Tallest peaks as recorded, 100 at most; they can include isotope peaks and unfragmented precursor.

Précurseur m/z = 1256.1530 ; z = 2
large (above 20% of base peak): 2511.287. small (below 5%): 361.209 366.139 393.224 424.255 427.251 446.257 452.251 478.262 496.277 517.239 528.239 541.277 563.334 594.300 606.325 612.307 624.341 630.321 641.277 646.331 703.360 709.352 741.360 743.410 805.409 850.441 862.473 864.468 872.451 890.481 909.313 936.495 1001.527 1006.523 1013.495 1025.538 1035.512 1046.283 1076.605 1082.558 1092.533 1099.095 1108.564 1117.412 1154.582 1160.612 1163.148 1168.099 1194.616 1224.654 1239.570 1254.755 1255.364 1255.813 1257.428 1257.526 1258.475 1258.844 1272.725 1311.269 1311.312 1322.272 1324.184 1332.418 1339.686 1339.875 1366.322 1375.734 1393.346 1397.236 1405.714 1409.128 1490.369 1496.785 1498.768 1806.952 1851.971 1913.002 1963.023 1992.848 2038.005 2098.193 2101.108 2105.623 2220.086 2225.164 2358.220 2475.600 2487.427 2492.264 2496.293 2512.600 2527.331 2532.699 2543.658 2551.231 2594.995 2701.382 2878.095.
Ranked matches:
1. WTAISALEYGM(ox)PVTLIGEAVFAR: highly likely, 90%
Calculated mass: 2510.2879 Da | Intensity explained: 58% | Bonds covered: 10 of 22 | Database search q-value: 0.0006 | Source protein: 6-phosphogluconate dehydrogenase, decarboxylating (Pgd, Q9DCD0) | Residues: 266-288 | Protein's organism: Mus musculus | Measured neutral mass: 2510.291 Da
Fragment matches: 2511.287 prec, 1239.570 b11, 743.410 b7, 872.451 b8, 393.224 y3, 630.321 b6, 1272.725 y12, 1092.533 b10, 1035.512 b9, 612.307 b6-H2O, 541.277 b5-H2O, 1076.605 y10, 862.473 y8, 563.334 y5

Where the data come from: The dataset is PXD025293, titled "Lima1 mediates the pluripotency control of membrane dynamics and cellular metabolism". Organism: Mus musculus. Experimental condition: treatment: proximity-dependent biotinylation of Lima1 interactors; extract: anti-biotin antibody enrichment of biotinylated peptides. The digestion used trypsin. Measurements were performed with timsTOF Pro as the instrument. Note that fragments of known charge are reported as if singly charged.